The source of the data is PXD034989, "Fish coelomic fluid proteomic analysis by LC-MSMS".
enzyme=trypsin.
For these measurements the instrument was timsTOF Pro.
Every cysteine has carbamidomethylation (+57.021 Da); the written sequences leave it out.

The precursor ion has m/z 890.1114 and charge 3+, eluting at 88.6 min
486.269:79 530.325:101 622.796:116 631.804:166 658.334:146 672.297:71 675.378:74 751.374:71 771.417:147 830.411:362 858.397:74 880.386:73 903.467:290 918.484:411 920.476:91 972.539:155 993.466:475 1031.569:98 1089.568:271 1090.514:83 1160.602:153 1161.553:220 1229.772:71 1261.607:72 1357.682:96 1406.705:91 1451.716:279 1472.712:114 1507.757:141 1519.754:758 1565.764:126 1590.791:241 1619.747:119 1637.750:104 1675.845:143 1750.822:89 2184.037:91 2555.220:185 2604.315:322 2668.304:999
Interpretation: IPFQAASDYPATLDM[+15.9949]IFITCHLK (high)
Modifications: oxidation on M15; Calculated mass: 2667.3077 Da; Precursor error: +1.8 ppm; Bonds covered: 12 of 22; Measured neutral mass: 2667.312 Da; Order not fixed by the main ion series: P2-Q4, A5-D8, L13-M15, T19-L22
Assigned peaks:
* 658.33 = y5
* 771.42 = y6 +I
* 918.48 = y7 +F
* 1031.57 = y8 +I
* 1406.71 = y11 +LDM[+15.9949]
* 1507.76 = y12 +T
* 1675.85 = y14 +PA
* 2555.22 = y22
* 486.27 = b4
* 830.41 = b8
* 993.47 = b9 +Y
* 1090.51 = b10 +P
* 1161.55 = b11 +A
* 1637.75 = b15
* 1750.82 = b16 +I
* 1261.61 = b22++
* 1160.60 = y9-H2O
* 1357.68 = b13-H2O
* 1472.71 = b14-H2O
* 1619.75 = b15-H2O
* 2668.30 = parent
Further peaks fit a co-eluting peptide: STAPDFASVAAACNVAVK (2+, m/z 889.94): y5 530.33, y9 903.47, y11 1089.57, y15 1519.75, y16 1590.79